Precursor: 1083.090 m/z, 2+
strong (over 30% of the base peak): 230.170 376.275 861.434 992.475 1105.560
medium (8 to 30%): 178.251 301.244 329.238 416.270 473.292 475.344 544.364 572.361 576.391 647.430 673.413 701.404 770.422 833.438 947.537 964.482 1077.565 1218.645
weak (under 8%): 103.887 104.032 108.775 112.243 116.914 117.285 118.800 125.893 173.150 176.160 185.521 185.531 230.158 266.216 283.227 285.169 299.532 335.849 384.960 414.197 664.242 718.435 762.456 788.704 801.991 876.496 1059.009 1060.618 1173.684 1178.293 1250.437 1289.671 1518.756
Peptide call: [TMT6plex]-VSGVEC[Carbamidomethyl]MIIANDATVK[TMT6plex]
P(correct): 99%
Next best: none found
Modified residues: a TMT 6/10/11-plex tag on the N-terminus, carbamidomethylation on C6 and a TMT 6/10/11-plex tag on K16
Elemental formula: C87[13C]8H163N21[15N]2O29S2
Bond coverage: 15 of 15
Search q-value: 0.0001
From protein: Methylcrotonoyl-CoA carboxylase beta chain, mitochondrial (MCCC2, Q9HCC0)
Position in protein: 126-141
Organism: Homo sapiens
Precursor neutral mass: 2164.165 Da
Ion assignments: [(230.17, "intact tag"), (301.24, "a1"), (329.24, "b1"), (376.28, "y1"), (414.20, "IAND internal"), (416.27, "b2"), (473.29, "b3"), (475.34, "y2"), (544.36, "a4"), (572.36, "b4"), (576.39, "y3"), (647.43, "y4"), (701.40, "b5"), (762.46, "y5"), (833.44, "a6"), (861.43, "b6"), (876.50, "y6"), (947.54, "y7"), (964.48, "a7"), (992.48, "b7"), (1060.62, "y8"), (1077.57, "a8"), (1105.56, "b8"), (1218.65, "b9"), (1289.67, "b10"), (1518.76, "b12")]

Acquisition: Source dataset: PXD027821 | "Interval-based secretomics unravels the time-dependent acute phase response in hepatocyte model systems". Sample origin: Homo sapiens. Sample details: material: secretome (cell culture supernatant). Protease for the digest: trypsin. Tandem mass spectra were obtained on Q Exactive.